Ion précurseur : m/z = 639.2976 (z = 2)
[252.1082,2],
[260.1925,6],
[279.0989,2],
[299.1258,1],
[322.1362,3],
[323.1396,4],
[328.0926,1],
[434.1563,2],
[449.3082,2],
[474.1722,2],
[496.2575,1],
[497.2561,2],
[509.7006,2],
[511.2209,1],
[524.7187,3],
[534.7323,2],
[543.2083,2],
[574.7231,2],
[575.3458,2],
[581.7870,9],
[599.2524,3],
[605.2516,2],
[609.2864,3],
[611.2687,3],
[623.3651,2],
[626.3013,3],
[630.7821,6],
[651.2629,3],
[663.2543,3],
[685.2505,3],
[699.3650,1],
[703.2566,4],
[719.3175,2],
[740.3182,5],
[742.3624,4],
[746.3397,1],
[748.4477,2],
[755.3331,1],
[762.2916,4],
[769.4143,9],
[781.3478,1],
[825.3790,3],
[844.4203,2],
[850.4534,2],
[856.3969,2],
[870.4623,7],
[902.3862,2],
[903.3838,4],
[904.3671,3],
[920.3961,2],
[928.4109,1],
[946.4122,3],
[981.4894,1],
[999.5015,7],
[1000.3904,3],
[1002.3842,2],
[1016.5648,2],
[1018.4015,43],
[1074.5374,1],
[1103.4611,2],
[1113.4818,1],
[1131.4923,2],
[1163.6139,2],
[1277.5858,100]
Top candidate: unassigned
Observed mass: 1276.581 Da

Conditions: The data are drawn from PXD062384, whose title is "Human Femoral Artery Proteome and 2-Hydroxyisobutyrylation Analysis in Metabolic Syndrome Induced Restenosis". The sample derives from Homo sapiens. Digested with trypsin. The data come from timsTOF Pro. Fragment peaks have been charge-reduced to 1+ wherever their charge could be determined.